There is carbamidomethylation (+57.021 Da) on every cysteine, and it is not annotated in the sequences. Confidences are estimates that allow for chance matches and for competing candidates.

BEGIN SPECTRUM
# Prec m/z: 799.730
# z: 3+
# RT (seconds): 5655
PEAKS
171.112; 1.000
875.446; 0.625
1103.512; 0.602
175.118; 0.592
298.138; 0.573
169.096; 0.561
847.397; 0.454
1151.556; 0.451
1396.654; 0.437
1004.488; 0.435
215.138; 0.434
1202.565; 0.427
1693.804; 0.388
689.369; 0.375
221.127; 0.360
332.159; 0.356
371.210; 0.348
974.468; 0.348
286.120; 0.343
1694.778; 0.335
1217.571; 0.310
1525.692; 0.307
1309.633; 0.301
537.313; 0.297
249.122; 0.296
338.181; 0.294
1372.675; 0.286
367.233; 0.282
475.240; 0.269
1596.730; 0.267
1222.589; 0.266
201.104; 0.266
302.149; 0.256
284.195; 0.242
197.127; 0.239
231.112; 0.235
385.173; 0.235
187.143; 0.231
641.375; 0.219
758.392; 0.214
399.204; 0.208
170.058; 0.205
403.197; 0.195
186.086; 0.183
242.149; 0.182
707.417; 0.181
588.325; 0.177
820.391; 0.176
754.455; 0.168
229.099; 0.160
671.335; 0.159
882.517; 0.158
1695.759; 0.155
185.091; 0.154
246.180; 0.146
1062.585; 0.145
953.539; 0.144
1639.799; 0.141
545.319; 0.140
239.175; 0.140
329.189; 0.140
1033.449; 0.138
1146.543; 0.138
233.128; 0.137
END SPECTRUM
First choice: AVLTFTAPAESSAFEWTLHYR (99%)
Mods: none
Formula: C112H161N27O32
Calculated mass: 2396.1801 Da
Intensity explained: 39%
Backbone bonds with an ion: 16 of 20
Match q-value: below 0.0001
Protein: FlgO domain-containing protein (NITMOv2_1088, A0A0K2G9I6)
Position in protein: 274-294
Precursor neutral mass: 2396.168 Da
Identified fragments:
- b2, 171.11
- y1, 175.12
- b3, 284.20
- int. PAE, 298.14
- y2, 338.18
- b4-H2O, 367.23
- y3, 475.24
- y4, 588.33
- y5, 689.37
- y14++, 847.40
- y6, 875.45
- y7, 1004.49
- y8, 1151.56
- y9, 1222.59
- y10, 1309.63
- y11, 1396.65
- y12, 1525.69
- y13, 1596.73

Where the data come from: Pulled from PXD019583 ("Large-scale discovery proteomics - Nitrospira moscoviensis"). Source organism: Nitrospira moscoviensis. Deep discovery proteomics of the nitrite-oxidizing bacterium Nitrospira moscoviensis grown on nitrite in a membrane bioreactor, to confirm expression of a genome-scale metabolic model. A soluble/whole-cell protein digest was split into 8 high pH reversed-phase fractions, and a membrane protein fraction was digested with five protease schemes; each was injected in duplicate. Sample conditions: run type: fraction series; strain: M-1; genome: NZ_CP011801.1; material: cells; medium: NOB mineral salts medium with nitrite; setting: membrane bioreactor, steady state; extract: soluble protein fraction, high pH reversed-phase fractionated; fraction: high pH fraction 6. Digestion protease: trypsin. The data come from Q Exactive.